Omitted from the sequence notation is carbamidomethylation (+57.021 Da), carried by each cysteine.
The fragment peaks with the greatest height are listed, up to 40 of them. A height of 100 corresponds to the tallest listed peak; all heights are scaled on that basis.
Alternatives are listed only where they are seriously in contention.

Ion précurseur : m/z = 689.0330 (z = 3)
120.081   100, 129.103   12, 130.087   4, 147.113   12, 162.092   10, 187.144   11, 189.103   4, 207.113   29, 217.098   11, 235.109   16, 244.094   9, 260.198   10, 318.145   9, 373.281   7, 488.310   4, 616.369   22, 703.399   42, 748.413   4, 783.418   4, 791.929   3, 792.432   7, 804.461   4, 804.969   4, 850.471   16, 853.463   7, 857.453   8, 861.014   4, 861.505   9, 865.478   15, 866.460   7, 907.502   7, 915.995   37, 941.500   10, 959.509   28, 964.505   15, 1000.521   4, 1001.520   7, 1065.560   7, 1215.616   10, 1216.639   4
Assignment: FSTFTRLFTNFSGADLLK - 99%
Elemental formula: C97H145N23O27
Theoretical neutral mass: 2064.0680 Da
Precursor mass error: +4.4 ppm
Matched intensity: 83%
Cleavages seen: 14 of 17
Source protein: Alpha-globin transcription factor CP2 (TFCP2, Q12800)
Measured neutral mass: 2064.077 Da
Fragment assignments: y(1) 147.113; y(2) 260.198; y(3) 373.281; y(3)++ 187.144; y(4) 488.310; y(6) 616.369; y(7) 703.399; y(8) 850.471; y(9) 964.505; y(10) 1065.560; y(14)++ 791.929; y(15)++ 865.478; y(16)++ 915.995; y(17)++ 959.509; b(2) 235.109; b(7) 853.463; b(8) 1000.521; b(10) 1215.616; y(1)-H2O 129.103; y(1)-NH3 130.087; y(14)-NH3++ 783.418; b(2)-H2O 217.098; b(3)-H2O 318.145; a(2) 207.113; internal GAD 244.094; immonium F 120.081

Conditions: This one is from Homo sapiens. Proteolytic enzyme: trypsin. The technique used to fragment the peptides was HCD.